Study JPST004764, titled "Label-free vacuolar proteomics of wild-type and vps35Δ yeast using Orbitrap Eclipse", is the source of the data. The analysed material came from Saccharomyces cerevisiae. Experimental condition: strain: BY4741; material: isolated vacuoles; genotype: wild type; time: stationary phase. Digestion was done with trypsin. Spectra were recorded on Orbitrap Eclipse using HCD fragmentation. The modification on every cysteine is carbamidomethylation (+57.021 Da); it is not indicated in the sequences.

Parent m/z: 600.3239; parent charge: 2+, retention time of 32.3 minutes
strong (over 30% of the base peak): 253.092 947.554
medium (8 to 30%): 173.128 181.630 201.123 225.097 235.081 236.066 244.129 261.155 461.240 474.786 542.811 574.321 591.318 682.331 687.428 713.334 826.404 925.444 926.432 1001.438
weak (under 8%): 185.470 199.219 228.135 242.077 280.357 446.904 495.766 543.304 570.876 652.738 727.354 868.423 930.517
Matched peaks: 261.16 is y(2) +NK, 687.43 is y(6), 947.55 is y(8) +PY, 542.81 is y(9)(2+) +H, 253.09 is b(2) +DH, 713.33 is b(6), 826.40 is b(7) +L, 244.13 is y(2)-17, 930.52 is y(8)-17, 235.08 is b(2)-18, 461.24 is b(8)-18(2+), 225.10 is a(2), 591.32 is p-18(2+), 173.13 is int(SL-28), 201.12 is int(SL), 228.14 is int(LN), 574.32 is int(PYSLL)
Peptide: DHPYSLLLNK
Reliability: 99%
Mods: none
Elemental formula: C55H86N14O16
Mass error: -1.1 ppm
Share of listed intensity explained: 69%
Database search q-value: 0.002
Protein: ATP-dependent bile acid permease (YBT1, P32386)
Location: 1618-1627
Observed mass: 1198.633 Da
Residues whose order the peaks leave open: P3-Y4, S5-L6, N9-K10